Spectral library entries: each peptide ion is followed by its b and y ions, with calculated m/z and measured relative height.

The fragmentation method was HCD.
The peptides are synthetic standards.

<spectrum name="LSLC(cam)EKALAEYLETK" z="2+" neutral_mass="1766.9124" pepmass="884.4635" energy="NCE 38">
<mz>147.113 201.123 248.160 314.207 377.203 474.238 490.287 558.292 583.327 603.281 653.350 727.863 731.376 782.393 784.405 802.413 827.921 853.430 915.497 966.514 986.534 1037.551 1115.577 1165.646 1278.640 1294.689 1454.720</mz>
<intensity>41 41 100 6 27 7 31 5 3 10 31 6 8 19 25 39 5 27 18 24 8 32 19 18 9 8 7</intensity>
<assignment>"y1" "b2" "y2" "b3" "y3" "b4" "y4" "b10++" "y10++" "b5" "y5" "y12++" "b6" "y6" "y13++" "b7" "y14++" "y7" "b8" "y8" "b9" "y9" "b10" "y10" "b11" "y11" "y12"</assignment>
</spectrum>

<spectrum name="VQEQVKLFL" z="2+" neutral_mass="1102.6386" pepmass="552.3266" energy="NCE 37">
<mz>132.102 228.134 279.170 357.177 392.254 485.235 520.349 584.304 619.418 747.476 825.483 876.519</mz>
<intensity>39 100 69 54 7 21 62 15 22 8 16 13</intensity>
<assignment>"y1" "b2" "y2" "b3" "y3" "b4" "y4" "b5" "y5" "y6" "b7" "y7"</assignment>
</spectrum>

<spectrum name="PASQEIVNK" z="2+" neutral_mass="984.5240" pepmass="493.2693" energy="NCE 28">
<mz>147.113 169.097 256.129 261.156 360.224 473.308 513.230 602.351 626.314 725.383 817.441 888.479</mz>
<intensity>15 51 8 33 13 9 18 7 25 16 100 44</intensity>
<assignment>"y1" "b2" "b3" "y2" "y3" "y4" "b5" "y5" "b6" "b7" "y7" "y8"</assignment>
</spectrum>

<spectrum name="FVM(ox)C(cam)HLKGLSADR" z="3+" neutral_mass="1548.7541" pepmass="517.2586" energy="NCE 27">
<mz>175.119 247.144 361.183 373.711 394.180 430.253 448.215 466.728 495.238 498.783 551.780 561.299 578.798 618.321 652.316 688.328 691.269 701.850 746.416 859.500</mz>
<intensity>19 11 2 5 5 3 10 4 8 9 2 3 16 28 100 4 3 27 6 2</intensity>
<assignment>"y1" "b2" "y3" "y7++" "b3" "y8++" "y4" "b7++" "b8++" "y9++" "b9++" "y5" "y10++" "y6" "y11++" "b12++" "b5" "y12++" "y7" "y8"</assignment>
</spectrum>

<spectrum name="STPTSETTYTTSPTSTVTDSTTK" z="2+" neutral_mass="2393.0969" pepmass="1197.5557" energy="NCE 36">
<mz>189.087 248.160 286.140 387.187 436.240 551.267 603.262 652.315 751.383 852.431 939.463 1137.563 1224.595 1325.643 1426.691 1589.754</mz>
<intensity>6 11 21 25 42 30 10 70 11 25 26 100 55 42 58 29</intensity>
<assignment>"b2" "y2" "b3" "b4" "y4" "y5" "b6" "y6" "y7" "y8" "y9" "y11" "y12" "y13" "y14" "y15"</assignment>
</spectrum>

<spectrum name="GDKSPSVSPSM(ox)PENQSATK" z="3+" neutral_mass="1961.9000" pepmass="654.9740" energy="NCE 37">
<mz>147.113 248.160 319.198 388.183 406.230 437.717 511.235 648.331 671.336 758.368 777.374 874.427 1108.494</mz>
<intensity>14 11 9 6 12 23 6 20 9 32 11 100 7</intensity>
<assignment>"y1" "y2" "y3" "b4" "y4" "y8++" "y9++" "y6" "b7" "b8" "y7" "y8" "y10"</assignment>
</spectrum>

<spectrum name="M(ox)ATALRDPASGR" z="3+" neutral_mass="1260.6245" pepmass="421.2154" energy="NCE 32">
<mz>175.119 219.080 232.140 244.135 319.172 320.127 379.699 390.210 436.241 471.759 487.262 522.283 557.802 602.289</mz>
<intensity>14 11 4 5 19 1 7 11 21 48 100 62 32 8</intensity>
<assignment>"y1" "b2" "y2" "y5++" "y3" "b3" "y7++" "y4" "y8++" "y9++" "y5" "y10++" "y11++" "y6"</assignment>
</spectrum>

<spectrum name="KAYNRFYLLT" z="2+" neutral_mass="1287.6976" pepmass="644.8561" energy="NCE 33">
<mz>120.066 200.139 233.150 363.203 390.711 472.243 528.785 585.327 633.347 780.415 812.466 926.509 943.478 1056.562 1089.573 1160.610 1169.647</mz>
<intensity>43 17 31 4 4 53 100 48 8 10 3 13 24 46 28 31 6</intensity>
<assignment>"y1" "b2" "y2" "b3" "b6++" "b7++" "b8++" "b9++" "b5" "b6" "y6" "y7" "b7" "b8" "y8" "y9" "b9"</assignment>
</spectrum>

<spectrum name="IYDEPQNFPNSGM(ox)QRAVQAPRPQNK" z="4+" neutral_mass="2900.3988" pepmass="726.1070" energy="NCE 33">
<mz>147.113 277.155 370.212 370.214 392.182 486.267 521.224 599.976 632.327 632.865 681.350 696.895 719.364 739.421 762.050 794.401 798.923 810.458 842.439 860.378 899.460 938.517 947.987 1021.521 1078.542 1142.572 1191.098</mz>
<intensity>4 24 1 1 44 2 11 5 56 2 17 2 5 4 6 57 7 10 10 4 18 4 100 20 29 5 4</intensity>
<assignment>"y1" "b2" "y10+++" "y6++" "b3" "y4" "b4" "y16+++" "y17+++" "y11++" "y18+++" "y12++" "y19+++" "y6" "y20+++" "y21+++" "y14++" "y7" "y15++" "b7" "y16++" "y8" "y17++" "y18++" "y19++" "y20++" "y21++"</assignment>
</spectrum>